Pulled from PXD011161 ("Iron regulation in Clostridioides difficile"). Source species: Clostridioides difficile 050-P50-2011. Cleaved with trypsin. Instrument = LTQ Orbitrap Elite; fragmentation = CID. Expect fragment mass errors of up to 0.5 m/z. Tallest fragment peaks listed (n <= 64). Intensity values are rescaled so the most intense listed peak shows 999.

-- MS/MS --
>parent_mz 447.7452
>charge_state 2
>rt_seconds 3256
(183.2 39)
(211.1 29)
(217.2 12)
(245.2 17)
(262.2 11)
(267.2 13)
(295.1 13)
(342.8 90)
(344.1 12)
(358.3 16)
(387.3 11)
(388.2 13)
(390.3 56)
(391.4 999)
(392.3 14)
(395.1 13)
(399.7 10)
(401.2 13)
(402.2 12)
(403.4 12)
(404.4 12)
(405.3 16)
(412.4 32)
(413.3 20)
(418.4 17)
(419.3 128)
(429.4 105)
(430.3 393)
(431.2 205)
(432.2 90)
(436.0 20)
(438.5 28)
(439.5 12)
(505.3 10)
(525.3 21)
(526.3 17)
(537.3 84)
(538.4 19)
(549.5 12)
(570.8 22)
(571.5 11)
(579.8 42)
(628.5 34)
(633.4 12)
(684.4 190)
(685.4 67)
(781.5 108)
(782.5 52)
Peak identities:
- 183.2: a2
- 211.1: b2
- 342.8: y5²⁺
- 390.3: y3
- 391.4: y6²⁺
- 537.3: y4
- 538.4: y4 13C
- 684.4: y5
- 685.4: y5 13C
- 781.5: y6
- 782.5: y6 13C
Hits:
  IPFFQSR, very high, 98%
Backbone bonds with an ion: 4 of 6 | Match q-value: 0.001 | Order not fixed by the main ion series: Q5-R7